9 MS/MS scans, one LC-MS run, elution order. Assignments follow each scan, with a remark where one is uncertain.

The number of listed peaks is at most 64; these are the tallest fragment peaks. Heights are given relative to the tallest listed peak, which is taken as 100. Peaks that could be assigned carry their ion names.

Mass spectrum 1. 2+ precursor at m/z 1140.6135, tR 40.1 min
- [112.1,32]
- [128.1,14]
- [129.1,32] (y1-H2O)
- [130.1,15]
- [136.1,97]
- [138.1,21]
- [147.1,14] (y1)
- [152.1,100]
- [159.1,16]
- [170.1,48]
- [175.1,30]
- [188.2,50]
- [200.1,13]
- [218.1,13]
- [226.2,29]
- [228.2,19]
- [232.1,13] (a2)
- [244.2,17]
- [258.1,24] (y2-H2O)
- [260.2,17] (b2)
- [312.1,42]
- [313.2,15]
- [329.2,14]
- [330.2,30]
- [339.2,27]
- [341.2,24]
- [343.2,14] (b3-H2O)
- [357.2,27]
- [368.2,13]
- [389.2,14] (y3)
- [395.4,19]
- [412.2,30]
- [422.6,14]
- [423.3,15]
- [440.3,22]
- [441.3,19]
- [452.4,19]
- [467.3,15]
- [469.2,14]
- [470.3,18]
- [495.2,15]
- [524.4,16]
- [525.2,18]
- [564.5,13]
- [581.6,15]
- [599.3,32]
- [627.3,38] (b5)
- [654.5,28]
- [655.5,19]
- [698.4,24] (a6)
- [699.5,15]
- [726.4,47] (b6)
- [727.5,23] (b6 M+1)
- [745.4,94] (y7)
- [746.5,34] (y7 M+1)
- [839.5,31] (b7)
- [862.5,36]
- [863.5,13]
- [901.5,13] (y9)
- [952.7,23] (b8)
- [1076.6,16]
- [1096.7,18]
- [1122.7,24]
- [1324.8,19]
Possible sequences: {"MQTEHVILLNAQGVPTGTLEK via the M+1 peak": "very likely"}

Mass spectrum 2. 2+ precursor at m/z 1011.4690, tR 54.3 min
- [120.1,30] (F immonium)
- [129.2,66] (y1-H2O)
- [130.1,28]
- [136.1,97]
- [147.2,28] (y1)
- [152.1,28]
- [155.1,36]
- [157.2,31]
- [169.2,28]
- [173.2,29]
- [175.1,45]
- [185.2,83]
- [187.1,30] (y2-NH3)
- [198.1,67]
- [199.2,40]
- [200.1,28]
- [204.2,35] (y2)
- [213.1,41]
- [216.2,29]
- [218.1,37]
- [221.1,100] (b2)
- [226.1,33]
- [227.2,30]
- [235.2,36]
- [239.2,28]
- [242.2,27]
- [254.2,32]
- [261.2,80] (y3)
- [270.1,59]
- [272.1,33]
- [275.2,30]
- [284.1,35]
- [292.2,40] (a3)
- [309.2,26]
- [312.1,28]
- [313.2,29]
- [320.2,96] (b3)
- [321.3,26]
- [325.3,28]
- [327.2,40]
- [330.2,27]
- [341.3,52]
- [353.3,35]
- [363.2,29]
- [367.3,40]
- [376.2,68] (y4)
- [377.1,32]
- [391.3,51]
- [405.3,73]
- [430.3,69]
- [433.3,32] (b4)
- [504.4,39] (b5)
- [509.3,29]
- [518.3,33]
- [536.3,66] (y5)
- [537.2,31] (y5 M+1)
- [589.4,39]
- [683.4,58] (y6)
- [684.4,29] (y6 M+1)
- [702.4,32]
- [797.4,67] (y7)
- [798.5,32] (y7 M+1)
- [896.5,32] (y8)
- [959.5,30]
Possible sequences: {"YGVIALGDSSYVNFC(+57.02)N(+0.98)GGK": "near certain"}

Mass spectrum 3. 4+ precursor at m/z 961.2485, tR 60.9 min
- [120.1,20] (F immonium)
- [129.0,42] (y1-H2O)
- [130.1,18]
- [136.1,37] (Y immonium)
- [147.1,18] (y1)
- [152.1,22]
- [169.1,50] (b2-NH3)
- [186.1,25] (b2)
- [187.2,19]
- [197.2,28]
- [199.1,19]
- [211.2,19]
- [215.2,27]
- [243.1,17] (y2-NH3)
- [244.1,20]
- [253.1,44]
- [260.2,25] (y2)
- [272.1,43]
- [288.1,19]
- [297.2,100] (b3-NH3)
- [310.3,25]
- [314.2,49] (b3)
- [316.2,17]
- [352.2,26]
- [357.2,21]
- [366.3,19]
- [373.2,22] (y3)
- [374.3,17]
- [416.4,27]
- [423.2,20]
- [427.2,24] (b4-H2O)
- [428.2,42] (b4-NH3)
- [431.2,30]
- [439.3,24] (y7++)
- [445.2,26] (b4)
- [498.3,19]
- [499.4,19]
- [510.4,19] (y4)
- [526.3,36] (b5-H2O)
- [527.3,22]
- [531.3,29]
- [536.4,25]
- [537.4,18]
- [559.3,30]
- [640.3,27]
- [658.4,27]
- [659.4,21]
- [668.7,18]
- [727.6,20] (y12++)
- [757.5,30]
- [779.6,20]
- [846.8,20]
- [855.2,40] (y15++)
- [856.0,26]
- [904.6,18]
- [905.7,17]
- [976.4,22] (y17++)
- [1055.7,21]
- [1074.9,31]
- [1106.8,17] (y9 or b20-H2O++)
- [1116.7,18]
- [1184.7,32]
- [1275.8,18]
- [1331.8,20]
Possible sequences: {"QGQMVPAFDKVVFSC(+57.02)PVLEPTGPLHTQFGYHIIK via the M+1 peak": "very likely"}

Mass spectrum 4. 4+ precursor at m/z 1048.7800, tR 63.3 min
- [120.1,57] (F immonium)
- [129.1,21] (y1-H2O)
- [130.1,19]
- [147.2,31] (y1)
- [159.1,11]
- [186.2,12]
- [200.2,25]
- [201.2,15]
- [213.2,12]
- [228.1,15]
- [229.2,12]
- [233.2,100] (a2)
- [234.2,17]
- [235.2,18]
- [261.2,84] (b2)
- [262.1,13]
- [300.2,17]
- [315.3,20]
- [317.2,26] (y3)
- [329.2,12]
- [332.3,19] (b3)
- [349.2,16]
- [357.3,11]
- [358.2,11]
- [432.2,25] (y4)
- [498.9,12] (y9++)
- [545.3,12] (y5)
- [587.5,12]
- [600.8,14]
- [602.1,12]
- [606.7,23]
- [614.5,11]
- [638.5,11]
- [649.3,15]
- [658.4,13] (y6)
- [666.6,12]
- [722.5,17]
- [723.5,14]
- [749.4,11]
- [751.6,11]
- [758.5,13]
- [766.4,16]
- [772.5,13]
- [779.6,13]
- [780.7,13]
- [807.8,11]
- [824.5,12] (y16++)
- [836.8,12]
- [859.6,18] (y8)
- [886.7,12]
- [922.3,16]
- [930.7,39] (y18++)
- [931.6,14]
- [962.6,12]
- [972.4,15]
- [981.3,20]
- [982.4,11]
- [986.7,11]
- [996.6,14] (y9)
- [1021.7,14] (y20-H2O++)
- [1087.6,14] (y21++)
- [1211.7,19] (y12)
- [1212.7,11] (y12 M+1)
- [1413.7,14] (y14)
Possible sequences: {"LFAQGTSLDLSHPHVMGILNVTPDSFSDGGTHNSLIDAVK via the M+1 peak": "very likely"}

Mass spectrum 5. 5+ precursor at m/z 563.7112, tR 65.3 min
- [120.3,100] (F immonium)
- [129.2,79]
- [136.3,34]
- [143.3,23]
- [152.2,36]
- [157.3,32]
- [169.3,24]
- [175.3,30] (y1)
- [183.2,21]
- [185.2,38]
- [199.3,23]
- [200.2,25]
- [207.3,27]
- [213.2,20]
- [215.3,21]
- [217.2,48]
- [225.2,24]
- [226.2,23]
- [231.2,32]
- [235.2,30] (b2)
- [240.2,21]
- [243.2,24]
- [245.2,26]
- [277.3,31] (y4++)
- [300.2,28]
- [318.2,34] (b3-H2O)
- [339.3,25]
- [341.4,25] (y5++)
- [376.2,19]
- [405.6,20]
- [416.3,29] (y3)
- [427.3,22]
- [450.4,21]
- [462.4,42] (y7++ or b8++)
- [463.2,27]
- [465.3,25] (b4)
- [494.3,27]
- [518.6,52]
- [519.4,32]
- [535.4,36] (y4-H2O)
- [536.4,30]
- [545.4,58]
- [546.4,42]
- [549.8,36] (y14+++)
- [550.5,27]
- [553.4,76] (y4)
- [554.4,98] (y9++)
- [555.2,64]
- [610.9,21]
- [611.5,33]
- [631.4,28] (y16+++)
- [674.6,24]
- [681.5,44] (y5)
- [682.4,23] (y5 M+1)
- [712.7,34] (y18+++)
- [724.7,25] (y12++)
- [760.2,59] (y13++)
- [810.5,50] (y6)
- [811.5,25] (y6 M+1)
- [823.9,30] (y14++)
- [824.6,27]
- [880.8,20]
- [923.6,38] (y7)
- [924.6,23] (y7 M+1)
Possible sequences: {"FSTELTDEMIKAQVLALLEKHQLR via the M+1 peak": "near certain"}

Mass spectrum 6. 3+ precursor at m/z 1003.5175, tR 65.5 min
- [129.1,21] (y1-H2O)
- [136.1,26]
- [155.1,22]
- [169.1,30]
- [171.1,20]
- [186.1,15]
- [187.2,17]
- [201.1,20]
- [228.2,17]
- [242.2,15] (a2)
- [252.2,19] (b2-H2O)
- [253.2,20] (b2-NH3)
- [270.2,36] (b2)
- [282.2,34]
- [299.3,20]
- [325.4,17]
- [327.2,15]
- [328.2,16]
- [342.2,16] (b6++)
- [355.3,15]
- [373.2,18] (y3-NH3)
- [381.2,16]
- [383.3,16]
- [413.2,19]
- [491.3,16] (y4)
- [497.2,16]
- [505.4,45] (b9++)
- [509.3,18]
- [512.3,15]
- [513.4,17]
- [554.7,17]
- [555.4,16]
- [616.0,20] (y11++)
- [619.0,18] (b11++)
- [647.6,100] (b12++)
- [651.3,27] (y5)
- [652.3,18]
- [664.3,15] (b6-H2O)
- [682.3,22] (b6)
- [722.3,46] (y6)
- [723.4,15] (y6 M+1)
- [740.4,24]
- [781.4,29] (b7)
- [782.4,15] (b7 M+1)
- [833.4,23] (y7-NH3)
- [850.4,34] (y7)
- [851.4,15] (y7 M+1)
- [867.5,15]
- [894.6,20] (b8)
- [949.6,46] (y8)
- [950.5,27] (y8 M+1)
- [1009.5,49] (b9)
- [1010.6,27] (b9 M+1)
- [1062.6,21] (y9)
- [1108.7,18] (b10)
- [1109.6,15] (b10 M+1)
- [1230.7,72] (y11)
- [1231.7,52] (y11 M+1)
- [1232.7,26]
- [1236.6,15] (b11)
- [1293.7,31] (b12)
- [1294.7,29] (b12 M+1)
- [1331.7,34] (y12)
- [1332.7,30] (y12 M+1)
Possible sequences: {"(+26.02)-DKPEDAVLDVQGIATVTPAIVQAC(+57.02)TQDK": "very likely"}

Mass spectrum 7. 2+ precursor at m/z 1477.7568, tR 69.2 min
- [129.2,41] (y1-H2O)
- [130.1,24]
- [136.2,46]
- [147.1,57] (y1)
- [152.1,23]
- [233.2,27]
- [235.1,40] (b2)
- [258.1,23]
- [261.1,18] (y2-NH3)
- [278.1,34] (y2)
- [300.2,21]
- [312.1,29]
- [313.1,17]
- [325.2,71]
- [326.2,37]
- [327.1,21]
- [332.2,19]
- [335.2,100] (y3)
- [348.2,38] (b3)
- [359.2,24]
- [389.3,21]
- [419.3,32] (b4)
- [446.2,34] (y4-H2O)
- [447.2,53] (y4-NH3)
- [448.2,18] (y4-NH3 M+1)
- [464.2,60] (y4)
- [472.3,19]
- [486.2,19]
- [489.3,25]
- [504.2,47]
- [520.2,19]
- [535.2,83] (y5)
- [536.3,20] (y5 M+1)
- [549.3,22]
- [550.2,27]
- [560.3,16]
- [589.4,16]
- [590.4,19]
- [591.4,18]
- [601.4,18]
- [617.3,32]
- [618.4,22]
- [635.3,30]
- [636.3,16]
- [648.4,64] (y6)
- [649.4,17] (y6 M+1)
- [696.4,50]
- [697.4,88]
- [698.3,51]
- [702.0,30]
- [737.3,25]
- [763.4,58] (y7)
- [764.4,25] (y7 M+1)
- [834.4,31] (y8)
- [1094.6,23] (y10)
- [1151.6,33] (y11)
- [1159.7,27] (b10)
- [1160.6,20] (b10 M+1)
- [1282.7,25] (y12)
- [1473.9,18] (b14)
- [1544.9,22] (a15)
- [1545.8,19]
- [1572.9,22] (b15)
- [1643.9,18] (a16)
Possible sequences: {"YAIALNLERDSVGAVVMGPYADLAEGMK via the M+1 peak": "very likely"}

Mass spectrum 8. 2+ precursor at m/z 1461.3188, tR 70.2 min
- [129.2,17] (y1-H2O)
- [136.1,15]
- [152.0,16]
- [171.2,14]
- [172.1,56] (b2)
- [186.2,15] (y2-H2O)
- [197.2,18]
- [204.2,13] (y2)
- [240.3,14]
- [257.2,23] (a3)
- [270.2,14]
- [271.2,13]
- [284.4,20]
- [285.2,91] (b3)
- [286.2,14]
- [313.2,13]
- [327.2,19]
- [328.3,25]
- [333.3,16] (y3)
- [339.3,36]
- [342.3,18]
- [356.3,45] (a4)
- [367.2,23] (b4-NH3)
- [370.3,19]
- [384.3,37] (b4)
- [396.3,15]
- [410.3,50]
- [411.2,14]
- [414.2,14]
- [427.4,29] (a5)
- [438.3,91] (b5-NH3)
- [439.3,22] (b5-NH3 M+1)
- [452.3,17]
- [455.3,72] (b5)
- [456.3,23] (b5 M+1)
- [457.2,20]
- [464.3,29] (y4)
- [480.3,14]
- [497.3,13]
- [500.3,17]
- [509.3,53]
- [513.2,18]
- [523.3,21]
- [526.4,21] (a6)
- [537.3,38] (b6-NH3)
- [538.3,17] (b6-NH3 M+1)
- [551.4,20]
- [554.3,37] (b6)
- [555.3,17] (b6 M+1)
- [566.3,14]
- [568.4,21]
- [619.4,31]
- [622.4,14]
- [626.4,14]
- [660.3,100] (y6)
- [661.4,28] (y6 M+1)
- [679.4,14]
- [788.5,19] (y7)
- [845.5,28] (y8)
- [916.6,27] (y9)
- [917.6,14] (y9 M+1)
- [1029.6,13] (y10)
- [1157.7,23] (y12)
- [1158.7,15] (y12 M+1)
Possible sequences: {"GNLVAVISNGTAVLGLGNIGALAGKPVMEGK via the M+1 peak": "likely", "GNLVAVISN(+0.98)GTAVLGLGNIGALAGKPVMEGK": "long shot"}

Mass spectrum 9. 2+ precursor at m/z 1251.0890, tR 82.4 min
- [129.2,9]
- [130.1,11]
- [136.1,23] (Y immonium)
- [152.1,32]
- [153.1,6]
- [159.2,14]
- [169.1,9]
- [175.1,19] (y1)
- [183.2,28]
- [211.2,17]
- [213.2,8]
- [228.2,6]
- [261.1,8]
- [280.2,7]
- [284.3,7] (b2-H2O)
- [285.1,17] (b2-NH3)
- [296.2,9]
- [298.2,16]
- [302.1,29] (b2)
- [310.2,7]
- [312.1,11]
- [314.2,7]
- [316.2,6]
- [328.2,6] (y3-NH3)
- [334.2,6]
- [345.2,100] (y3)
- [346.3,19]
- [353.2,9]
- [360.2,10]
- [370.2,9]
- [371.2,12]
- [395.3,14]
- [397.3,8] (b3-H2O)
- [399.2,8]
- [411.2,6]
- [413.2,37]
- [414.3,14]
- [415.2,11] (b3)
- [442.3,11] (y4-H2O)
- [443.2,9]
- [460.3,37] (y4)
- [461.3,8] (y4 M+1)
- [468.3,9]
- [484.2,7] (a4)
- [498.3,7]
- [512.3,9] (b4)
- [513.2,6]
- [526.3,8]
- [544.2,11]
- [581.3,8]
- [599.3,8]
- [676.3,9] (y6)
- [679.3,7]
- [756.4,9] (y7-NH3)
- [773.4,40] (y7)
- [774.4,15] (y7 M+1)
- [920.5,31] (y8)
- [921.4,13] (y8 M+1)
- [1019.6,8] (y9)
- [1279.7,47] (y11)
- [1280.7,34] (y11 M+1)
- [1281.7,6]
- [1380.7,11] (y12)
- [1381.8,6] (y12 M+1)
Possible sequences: {"WDLPLSDMYTPYVFPSEN(+0.98)GLR": "very likely"}

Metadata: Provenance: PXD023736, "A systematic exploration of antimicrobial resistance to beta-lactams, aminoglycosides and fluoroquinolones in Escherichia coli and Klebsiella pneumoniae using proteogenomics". The sample originates from Escherichia coli. Clinical Escherichia coli and Klebsiella pneumoniae isolates were profiled by whole genome sequencing, broth microdilution susceptibility testing and shotgun proteomics to see which antimicrobial resistance proteins can be detected by LC-MS/MS and explain resistance to beta-lactams, aminoglycosides and fluoroquinolones. Protein abundances, including porins, were compared between resistant and susceptible isolates. The digestion used trypsin. The fragmentation method was HCD, and the measurements were made on Orbitrap Fusion Lumos. MS2 resolution: low (0.5 m/z tolerance).